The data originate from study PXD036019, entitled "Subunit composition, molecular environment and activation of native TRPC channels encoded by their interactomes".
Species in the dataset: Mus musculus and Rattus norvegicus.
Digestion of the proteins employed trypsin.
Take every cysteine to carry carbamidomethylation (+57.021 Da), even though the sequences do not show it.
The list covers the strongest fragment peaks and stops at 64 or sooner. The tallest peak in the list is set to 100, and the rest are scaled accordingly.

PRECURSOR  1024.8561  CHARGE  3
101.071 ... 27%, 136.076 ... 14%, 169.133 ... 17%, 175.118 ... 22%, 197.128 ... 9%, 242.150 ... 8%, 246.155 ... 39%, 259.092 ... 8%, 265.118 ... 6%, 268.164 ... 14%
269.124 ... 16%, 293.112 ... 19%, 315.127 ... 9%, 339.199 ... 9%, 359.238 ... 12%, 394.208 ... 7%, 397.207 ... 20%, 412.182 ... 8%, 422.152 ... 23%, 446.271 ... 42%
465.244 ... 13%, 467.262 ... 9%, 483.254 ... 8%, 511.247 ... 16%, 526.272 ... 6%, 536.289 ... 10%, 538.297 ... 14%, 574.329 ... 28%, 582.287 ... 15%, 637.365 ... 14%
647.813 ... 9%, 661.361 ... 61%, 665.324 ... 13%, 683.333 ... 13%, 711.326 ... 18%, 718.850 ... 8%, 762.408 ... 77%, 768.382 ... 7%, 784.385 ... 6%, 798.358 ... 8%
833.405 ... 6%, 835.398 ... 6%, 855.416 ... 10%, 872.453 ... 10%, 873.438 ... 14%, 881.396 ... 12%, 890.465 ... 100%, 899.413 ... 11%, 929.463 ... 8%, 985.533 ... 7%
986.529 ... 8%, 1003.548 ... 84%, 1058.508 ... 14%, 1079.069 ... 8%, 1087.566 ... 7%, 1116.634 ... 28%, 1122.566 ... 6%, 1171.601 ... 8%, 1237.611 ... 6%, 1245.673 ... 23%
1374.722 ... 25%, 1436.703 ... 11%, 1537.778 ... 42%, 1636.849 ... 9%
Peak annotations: imm Q = 101.071, imm Y = 136.076, internal PV-CO = 169.133, y1 = 175.118, internal PV = 197.128, internal LQ = 242.150, y2 = 246.155, internal EE = 259.092, internal YE-CO = 265.118, internal PVA = 268.164, internal YE = 293.112, b3 = 315.127, internal PAGL = 339.199, y3 = 359.238, internal PVAE = 397.207, b4 = 412.182, internal YEE = 422.152, y4 = 446.271, internal PAGLGA = 467.262, a5 = 483.254, b5 = 511.247, y5 = 574.329, b6 = 582.287, y6 = 661.361, a7 = 683.333, b7 = 711.326, y7 = 762.408, b8 = 798.358, y8-H2O = 872.453, y8-NH3 = 873.438, b9-H2O = 881.396, y8 = 890.465, b9 = 899.413, y9-H2O = 985.533, y9-NH3 = 986.529, y9 = 1003.548, y21-NH3++ = 1079.069, y21++ = 1087.566, y10 = 1116.634, b13 = 1237.611, y11 = 1245.673, y12 = 1374.722, b16 = 1436.703, y13 = 1537.778, y14 = 1636.849
Best candidate: AS(fo)QPVAESTPAGLGAAVYEEILQTSQSIAR
How sure: low, 40%
Other contenders: ASQPVAES(fo)TPAGLGAAVYEEILQTSQSIAR, very low, 10%; (fo)-ASQPVAESTPAGLGAAVYEEILQTSQSIAR, very low, 10%; anything else, low, 40%
Measured neutral mass: 3071.546 Da